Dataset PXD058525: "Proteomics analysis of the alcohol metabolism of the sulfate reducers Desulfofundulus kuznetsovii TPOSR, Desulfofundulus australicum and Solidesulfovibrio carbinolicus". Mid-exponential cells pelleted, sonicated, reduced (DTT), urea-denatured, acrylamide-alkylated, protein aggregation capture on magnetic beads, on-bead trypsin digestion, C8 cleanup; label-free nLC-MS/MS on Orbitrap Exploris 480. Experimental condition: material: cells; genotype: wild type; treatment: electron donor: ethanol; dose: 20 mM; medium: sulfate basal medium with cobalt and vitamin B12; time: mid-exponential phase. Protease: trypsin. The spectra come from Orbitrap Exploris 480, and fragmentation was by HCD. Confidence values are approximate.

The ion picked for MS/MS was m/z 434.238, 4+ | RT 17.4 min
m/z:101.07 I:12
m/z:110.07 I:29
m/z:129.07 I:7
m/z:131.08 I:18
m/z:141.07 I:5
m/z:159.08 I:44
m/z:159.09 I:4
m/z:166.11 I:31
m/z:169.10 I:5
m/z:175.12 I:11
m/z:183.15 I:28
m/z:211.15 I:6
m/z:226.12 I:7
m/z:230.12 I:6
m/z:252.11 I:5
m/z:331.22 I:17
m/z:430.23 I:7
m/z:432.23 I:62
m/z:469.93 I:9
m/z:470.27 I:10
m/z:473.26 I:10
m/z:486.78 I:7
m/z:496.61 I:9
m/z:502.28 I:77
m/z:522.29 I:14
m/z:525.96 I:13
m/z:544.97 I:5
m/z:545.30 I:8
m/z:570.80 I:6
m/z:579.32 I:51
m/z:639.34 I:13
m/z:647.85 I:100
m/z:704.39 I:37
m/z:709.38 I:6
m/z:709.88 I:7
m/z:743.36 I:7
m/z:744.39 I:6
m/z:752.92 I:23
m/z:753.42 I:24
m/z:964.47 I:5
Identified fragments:
175.12 → y1 +R
331.22 → y2 +R
166.11 → y2++
430.23 → y6++
486.78 → y7++ +I
522.29 → y8++ +A
579.32 → y9++ +N
647.85 → y10++ +H
432.23 → y10+++
704.39 → y11++ +I
469.93 → y11+++
752.92 → y12++ +P
502.28 → y12+++
525.96 → y13+++ +A
544.97 → y14+++ +G
159.08 → b2 +TG
230.12 → b3 +A
743.36 → y5-NH3
570.80 → y9-NH3++
639.34 → y10-NH3++
141.07 → b2-H2O
744.39 → b8-H2O
131.08 → a2
129.07 → int GA
169.10 → int AP
183.15 → int PI-CO
211.15 → int PI
226.12 → int GAP
252.11 → int HN
101.07 → imm(Q)
110.07 → imm(H)
159.09 → imm(W)
470.27 → y11+++ isotope
545.30 → y14+++ isotope
753.42 → y12++ isotope
Assignment: TGAPIHNAIVWQDRR
Probability: 0.99
Monoisotopic mass: 1732.9121 Da
Cleavages seen: 11 of 14
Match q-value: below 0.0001